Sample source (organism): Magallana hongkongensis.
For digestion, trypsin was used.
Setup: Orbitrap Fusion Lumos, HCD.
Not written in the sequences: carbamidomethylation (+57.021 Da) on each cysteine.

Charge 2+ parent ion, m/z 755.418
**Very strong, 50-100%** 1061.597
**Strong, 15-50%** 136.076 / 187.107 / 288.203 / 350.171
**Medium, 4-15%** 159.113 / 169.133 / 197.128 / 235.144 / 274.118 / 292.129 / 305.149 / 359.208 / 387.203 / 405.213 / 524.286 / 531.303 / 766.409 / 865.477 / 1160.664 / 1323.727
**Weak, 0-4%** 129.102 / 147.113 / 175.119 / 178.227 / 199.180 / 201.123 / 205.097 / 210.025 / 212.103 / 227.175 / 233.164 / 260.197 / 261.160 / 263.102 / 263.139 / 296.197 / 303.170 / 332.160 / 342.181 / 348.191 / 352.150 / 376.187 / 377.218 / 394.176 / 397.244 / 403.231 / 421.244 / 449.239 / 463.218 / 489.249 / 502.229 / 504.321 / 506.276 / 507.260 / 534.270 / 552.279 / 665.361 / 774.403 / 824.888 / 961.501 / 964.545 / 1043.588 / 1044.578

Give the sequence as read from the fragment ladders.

Precursor: m/z 755.418; charge: 2+; neutral mass: 1508.821 Da.

y series, reading in from the C-terminus, initial value water plus a proton (19.018):
y1 175.119: +156.101 = R
y2 288.203: +113.084 = L/I
y3 403.231: +115.028 = D
y5 665.361: +262.130 = a gap consistent with V + Y
y6 766.409: +101.048 = T
y7 865.477: +99.068 = V
y8 964.545: +99.068 = V
y9 1061.597: +97.052 = P
y10 1160.664: +99.067 = V
y11 1323.727: +163.063 = Y
MH+ exceeds the last y ion by 186.10, corresponding to a gap consistent with S + V

From a start of one proton (1.007), the b ions read from the N-terminal end:
b2 187.107: +186.100 = a gap consistent with S + V
b3 350.171: +163.064 = Y
b4 449.239: +99.068 = V

What the steps support is (186.100 Da)YVPVVT(262.130 Da)DLR; they leave the rest open. Leu and Ile weigh the same, so both are written L.

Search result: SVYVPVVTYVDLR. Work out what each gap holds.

Gap 186.100 -> SV (186.100)
Gap 262.130 -> YV (262.132)
Peptide mass: 1508.824 Da (calculated).

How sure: 0.99
Fragment assignments: 136.08 imm(Y); 159.11 a2; 169.13 internal VP-CO; 175.12 y1; 187.11 b2; 197.13 internal VP; 201.12 internal VT; 235.14 internal VY-CO; 263.14 internal VY; 288.20 y2; 296.20 internal VPV; 332.16 b3-H2O; 350.17 b3; 397.24 internal PVVT; 403.23 y3; 421.24 a4; 449.24 b4; 531.30 y9 2+; 665.36 y5; 766.41 y6; 865.48 y7; 964.55 y8; 1043.59 y9-H2O; 1044.58 y9-NH3; 1061.60 y9; 1160.66 y10; 1323.73 y11